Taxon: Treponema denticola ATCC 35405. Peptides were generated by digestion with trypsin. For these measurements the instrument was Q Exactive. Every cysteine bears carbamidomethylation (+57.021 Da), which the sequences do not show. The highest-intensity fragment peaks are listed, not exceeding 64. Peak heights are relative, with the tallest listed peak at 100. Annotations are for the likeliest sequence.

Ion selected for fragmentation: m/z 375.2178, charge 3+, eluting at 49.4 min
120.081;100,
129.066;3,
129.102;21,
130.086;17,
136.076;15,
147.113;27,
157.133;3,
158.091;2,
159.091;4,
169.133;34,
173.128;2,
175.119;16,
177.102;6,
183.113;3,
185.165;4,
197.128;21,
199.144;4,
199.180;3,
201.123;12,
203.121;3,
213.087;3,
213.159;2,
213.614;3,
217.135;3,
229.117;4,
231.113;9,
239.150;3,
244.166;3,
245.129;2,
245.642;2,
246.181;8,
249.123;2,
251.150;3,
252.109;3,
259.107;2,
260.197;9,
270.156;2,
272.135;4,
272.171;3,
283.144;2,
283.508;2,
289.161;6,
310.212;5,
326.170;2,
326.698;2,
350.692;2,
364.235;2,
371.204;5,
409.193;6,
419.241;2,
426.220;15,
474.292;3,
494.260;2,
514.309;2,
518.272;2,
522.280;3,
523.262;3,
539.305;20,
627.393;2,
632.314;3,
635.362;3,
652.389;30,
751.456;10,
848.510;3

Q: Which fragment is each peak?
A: 175.119 (y1), 289.161 (y2), 426.220 (y3), 213.614 (y3++), 539.305 (y4), 270.156 (y4++), 652.389 (y5), 326.698 (y5++), 751.456 (y6), 848.510 (y7), 283.508 (y7+++), 129.066 (b2), 158.091 (y1-NH3), 272.135 (y2-NH3), 409.193 (y3-NH3), 522.280 (y4-NH3), 635.362 (y5-NH3), 169.133 (int PV-CO), 185.165 (int VI-CO), 197.128 (int PV), 213.159 (int VI), 217.135 (int FP-CO), 245.129 (int FP), 251.150 (int IH), 252.109 (int HN), 310.212 (int PVI), 364.235 (int IIH), 120.081 (Imm-F)

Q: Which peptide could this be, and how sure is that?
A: AGFPVIIHNR
Confidence: 0.99